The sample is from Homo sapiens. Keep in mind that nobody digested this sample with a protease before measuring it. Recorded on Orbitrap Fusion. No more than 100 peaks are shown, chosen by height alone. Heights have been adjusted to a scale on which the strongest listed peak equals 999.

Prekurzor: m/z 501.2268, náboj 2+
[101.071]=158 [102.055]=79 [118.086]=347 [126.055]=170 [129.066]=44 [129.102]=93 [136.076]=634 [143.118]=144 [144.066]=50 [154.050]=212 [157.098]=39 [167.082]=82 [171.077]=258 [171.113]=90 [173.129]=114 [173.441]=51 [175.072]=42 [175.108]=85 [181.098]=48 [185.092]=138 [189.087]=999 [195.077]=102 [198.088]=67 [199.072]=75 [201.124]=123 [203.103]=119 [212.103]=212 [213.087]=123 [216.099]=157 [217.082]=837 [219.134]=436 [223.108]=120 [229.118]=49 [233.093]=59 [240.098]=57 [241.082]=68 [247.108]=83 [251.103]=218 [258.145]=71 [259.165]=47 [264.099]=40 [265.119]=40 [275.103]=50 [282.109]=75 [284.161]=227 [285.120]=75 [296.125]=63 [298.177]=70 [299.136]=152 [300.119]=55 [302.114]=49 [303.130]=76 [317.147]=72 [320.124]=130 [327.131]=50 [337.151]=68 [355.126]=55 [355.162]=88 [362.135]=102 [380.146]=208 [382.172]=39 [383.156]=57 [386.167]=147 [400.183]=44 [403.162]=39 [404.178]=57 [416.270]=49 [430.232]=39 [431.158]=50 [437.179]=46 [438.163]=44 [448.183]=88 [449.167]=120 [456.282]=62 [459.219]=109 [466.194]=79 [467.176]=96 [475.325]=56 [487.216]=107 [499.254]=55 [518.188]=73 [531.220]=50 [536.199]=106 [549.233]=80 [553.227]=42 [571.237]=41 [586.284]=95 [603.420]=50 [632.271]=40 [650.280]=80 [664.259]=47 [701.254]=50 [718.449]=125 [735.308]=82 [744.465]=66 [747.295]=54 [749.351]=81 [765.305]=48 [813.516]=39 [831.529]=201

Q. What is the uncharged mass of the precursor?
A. 1000.439 Da = 2 × (m/z − 1.00728).

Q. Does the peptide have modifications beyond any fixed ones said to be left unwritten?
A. Modifications to report: none.

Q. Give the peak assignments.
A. 118.09 y1, 219.13 y2, 217.08 b2, 380.15 b3, 467.18 b4, 201.12 y2-H2O, 430.23 y4-H2O, 199.07 b2-H2O, 362.14 b3-H2O, 449.17 b4-H2O, 536.20 b5-H2O, 664.26 b6-H2O, 765.31 b7-H2O, 189.09 a2, 285.12 int SSQ-H2O, 299.14 int SQT-H2O, 303.13 int SSQ, 317.15 int SQT, 404.18 int SSQT, 466.19 int YSSQ, 101.07 Q immonium, 102.06 E immonium, 136.08 Y immonium

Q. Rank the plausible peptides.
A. SEYSSQTTV
Assignment confidence: firm

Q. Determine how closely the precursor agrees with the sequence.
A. The theoretical m/z is 501.2247, which gives an error of +4.1 ppm.

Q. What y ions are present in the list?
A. y1 and y2.